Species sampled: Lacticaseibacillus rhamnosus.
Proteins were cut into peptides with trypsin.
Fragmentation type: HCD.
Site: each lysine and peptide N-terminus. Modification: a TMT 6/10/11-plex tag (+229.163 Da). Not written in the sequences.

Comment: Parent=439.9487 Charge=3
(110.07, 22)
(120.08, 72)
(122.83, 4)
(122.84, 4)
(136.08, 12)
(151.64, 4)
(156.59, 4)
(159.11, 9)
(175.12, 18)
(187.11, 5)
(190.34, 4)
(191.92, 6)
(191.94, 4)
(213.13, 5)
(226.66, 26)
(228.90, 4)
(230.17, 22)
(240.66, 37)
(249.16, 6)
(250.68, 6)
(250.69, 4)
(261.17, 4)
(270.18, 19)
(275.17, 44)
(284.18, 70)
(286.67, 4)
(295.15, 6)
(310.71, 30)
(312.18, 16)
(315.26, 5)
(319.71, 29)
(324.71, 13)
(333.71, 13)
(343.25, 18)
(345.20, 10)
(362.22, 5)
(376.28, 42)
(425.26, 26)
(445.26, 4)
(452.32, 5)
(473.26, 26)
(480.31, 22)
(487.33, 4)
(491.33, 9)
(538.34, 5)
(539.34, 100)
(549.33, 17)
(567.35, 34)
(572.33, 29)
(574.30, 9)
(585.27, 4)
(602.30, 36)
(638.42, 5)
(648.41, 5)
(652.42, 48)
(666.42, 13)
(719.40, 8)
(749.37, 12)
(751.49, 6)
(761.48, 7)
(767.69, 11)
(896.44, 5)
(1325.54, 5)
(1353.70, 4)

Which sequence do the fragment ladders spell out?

A neutral mass of 1316.824 Da follows from the precursor at m/z 439.9487 with charge 3+.

y series, C-terminal residue first, counted from water plus a proton (19.018):
y1 376.28: +357.26 = K(+229.16)
y2 539.34: +163.06 = Y
y3 652.42: +113.08 = L/I
y4 751.49: +99.07 = V
Spacing between the final y ion and MH+: 566.34 = a gap (residues unknown)

b series, read from the N-terminus, beginning at a proton (1.007):
b1 343.25: +342.24 = L/I with the terminal +229.16
b2 480.31: +137.06 = H
b3 567.35: +87.04 = S
b4 666.42: +99.07 = V
Subtracting water and the last b ion from MH+: 633.40 = a gap (residues unknown)

Calculated mass 1316.822 Da; matched peptide LHSVIYK. Note that the steps do not separate L from I.

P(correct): 99%
Ions assigned:
y1 376.28
y2 539.34
y3 652.42
y4 751.49
b1 343.25
b2 480.31
b2²⁺ 240.66
b3 567.35
b3²⁺ 284.18
b4 666.42
b4²⁺ 333.71
b3-H2O 549.33
b3-H2O²⁺ 275.17
b4-H2O 648.41
b4-H2O²⁺ 324.71
b5-H2O 761.48
a1 315.26
a2 452.32
a4 638.42
internal SV-CO 159.11
internal SV 187.11
Imm-H 110.07
Imm-Y 136.08
tag ion 230.17
Probably co-isolated: DQEFFIHR (3+, m/z 440.90): y1 175.12, y2 312.18, y3 425.26, b2 473.26, y4 572.33, b3 602.30, y5 719.40, b4 749.37, b5 896.44